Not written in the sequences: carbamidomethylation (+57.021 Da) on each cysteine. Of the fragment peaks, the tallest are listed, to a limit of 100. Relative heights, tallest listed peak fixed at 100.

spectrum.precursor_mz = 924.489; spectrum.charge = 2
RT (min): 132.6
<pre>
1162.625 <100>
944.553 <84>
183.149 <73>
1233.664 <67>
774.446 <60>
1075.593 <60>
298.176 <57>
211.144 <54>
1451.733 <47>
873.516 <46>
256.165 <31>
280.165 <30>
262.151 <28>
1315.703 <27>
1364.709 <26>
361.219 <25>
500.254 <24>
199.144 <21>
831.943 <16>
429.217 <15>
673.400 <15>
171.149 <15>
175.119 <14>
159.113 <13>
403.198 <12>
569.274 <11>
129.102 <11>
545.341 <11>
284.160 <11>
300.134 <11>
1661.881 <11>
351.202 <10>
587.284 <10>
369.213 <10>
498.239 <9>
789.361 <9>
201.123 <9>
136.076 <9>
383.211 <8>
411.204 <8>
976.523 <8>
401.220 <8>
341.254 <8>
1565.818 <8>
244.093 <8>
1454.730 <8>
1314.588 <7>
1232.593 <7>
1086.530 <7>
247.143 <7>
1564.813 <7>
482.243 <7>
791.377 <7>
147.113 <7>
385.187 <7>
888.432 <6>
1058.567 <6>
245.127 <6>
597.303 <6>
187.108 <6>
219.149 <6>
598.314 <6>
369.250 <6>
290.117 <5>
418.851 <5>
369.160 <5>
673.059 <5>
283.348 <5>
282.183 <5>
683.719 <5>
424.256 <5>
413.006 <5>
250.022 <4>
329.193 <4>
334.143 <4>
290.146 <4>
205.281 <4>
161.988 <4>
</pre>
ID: SVPLSMASMAVTQALVSR [very strong]
Elemental formula: C78H138N22O25S2
Calculated mass: 1846.9645 Da
Backbone bonds with an ion: 15 of 17
Species: Dicentrarchus labrax
Measured neutral mass: 1846.963 Da
Annotation: 1162.625 = y11 | 944.553 = y9 | 183.149 = PL-CO internal | 1233.664 = y12 | 774.446 = y7 | 1075.593 = y10 | 298.176 = PLS internal | 211.144 = PL internal | 1451.733 = y14 | 873.516 = y8 | 256.165 = a3 | 280.165 = PLS-H2O internal | 262.151 = y2 | 1364.709 = y13 | 361.219 = y3 | 500.254 = PLSMA internal | 429.217 = PLSM internal | 673.400 = y6 | 175.119 = y1 | 159.113 = a2 | 403.198 = LSMA internal | 545.341 = y5 | 284.160 = b3 | 1661.881 = y16 | 587.284 = PLSMAS internal | 201.123 = LS internal | 1565.818 = y15 isotope | 1564.813 = y15 | 1058.567 = y10-NH3 | 245.127 = y2-NH3 | 597.303 = b6-H2O | 187.108 = b2 | 290.117 = SMA internal

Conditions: Species sampled: Dicentrarchus labrax. Recorded for this sample: material: liver; time: 85 days of feeding. The proteins underwent trypsin digestion. Measurements were performed with Q Exactive as the instrument.